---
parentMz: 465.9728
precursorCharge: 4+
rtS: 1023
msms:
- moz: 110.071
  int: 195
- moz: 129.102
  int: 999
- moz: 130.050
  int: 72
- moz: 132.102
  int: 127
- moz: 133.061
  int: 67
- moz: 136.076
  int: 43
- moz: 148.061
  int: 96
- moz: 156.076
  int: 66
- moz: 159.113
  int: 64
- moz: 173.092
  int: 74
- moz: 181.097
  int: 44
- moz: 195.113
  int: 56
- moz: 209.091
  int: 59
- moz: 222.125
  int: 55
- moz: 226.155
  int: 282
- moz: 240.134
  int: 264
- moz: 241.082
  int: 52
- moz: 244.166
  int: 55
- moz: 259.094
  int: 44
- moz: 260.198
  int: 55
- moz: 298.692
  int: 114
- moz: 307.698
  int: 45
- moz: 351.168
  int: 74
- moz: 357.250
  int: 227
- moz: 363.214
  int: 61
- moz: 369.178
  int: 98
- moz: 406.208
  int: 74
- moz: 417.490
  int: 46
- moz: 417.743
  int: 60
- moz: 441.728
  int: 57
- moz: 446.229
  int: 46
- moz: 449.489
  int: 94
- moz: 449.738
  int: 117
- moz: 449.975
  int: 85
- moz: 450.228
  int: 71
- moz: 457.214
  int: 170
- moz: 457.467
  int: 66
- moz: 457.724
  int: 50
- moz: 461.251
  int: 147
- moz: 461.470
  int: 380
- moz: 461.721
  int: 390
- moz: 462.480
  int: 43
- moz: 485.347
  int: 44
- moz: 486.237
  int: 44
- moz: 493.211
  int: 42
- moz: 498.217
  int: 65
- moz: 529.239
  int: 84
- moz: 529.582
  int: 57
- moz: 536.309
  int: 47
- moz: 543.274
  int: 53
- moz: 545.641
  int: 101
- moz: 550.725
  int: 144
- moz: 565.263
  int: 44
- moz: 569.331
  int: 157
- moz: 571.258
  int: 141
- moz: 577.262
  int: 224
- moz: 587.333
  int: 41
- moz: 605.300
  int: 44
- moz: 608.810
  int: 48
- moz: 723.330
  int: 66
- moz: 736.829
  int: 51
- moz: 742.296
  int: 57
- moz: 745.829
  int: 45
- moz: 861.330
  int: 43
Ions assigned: prec-NH3(4+) 461.721, prec-H2O(4+) 461.470, b2-H2O 240.134, y3 357.250, b14(3+) 577.262, b9-H2O(2+) 550.725, y1 132.102, y5-H2O(2+) 298.692, b3-H2O 369.178, y10(3+) 406.208, b4-H2O 498.217, y6-H2O(2+) 363.214, b6-H2O 742.296, y2 260.198, y10(2+) 608.810, y5(2+) 307.698, y4 485.347, b8-H2O(2+) 493.211
Candidate: EKEEEDKDDEEKPKI - 90%
Chemical formula: C77H125N19O34
Calculated monoisotopic mass: 1859.8636 Da
Backbone bonds with an ion: 6 of 14
Observed mass: 1859.862 Da
Residues the ladder does not order: E1-E5, D6-E10

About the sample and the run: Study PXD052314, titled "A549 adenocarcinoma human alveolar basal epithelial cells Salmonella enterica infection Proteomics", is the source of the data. The study's record names Escherichia coli and Homo sapiens. Sample details: strain: A549; material: cells. Take into account that no protease digestion was applied to these peptides. Instrument: Orbitrap Exploris 480, HCD.